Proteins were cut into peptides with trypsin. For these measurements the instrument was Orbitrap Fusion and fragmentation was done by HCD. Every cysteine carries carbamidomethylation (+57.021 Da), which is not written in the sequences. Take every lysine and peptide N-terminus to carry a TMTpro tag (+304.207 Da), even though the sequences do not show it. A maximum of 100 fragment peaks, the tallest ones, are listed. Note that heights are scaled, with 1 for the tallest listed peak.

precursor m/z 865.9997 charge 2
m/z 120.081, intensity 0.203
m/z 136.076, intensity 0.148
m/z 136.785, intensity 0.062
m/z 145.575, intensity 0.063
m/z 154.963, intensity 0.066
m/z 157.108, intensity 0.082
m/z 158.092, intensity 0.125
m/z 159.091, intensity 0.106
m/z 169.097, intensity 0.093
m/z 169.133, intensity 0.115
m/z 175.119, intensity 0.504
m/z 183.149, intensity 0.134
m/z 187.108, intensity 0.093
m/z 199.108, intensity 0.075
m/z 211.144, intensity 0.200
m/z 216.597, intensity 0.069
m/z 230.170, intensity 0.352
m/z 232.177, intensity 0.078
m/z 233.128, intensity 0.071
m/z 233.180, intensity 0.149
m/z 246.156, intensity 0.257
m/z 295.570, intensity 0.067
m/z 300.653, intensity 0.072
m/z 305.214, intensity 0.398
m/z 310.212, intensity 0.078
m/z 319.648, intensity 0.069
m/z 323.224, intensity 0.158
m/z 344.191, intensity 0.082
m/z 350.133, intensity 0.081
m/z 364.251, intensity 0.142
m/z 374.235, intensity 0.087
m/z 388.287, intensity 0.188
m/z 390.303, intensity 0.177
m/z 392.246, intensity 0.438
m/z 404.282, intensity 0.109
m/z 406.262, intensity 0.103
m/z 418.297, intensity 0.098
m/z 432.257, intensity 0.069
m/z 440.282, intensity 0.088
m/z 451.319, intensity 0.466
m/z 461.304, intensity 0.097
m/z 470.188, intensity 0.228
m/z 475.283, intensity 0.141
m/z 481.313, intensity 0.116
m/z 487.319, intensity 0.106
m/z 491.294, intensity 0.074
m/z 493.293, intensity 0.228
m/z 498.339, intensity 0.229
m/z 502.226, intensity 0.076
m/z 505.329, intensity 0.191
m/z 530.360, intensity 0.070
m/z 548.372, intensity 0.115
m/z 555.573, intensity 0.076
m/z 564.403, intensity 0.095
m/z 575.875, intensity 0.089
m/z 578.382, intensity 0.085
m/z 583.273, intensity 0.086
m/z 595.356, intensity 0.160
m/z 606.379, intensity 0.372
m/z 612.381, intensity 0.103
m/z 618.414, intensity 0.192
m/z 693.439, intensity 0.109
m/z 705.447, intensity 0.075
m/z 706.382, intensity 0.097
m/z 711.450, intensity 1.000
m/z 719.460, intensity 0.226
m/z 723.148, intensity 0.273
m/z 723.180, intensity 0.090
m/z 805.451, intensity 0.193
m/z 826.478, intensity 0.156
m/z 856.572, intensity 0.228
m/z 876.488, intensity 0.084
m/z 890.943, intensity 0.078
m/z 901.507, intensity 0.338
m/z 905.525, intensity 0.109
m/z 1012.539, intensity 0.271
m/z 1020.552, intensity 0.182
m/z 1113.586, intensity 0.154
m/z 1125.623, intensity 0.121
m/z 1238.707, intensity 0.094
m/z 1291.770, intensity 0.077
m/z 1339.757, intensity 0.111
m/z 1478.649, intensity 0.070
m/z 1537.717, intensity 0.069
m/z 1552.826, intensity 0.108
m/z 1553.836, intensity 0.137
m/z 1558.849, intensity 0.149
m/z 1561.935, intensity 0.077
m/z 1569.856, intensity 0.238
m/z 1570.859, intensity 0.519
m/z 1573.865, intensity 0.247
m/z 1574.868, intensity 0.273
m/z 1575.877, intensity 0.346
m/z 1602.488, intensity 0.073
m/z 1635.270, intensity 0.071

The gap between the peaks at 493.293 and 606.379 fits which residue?
Gap: 113.086 | Match: leucine or isoleucine (L/I) | Residue mass: 113.084

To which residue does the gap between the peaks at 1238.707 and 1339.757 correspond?
Peak-to-peak difference 101.050; matches threonine (T), residue mass 101.048.

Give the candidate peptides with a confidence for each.
STLIGEDVNPLIR, probability 99%

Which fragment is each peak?
175.119: y(1), 498.339: y(4), 612.381: y(5), 711.450: y(6), 826.478: y(7), 1012.539: y(9), 1125.623: y(10), 1238.707: y(11), 1339.757: y(12), 392.246: b(1), 493.293: b(2), 606.379: b(3), 719.460: b(4), 905.525: b(6), 1020.552: b(7), 157.108: y(1)-H2O, 158.092: y(1)-NH3, 481.313: y(4)-NH3, 595.356: y(5)-NH3, 475.283: b(2)-H2O, 364.251: a(1), 578.382: a(3), 305.214: intact tag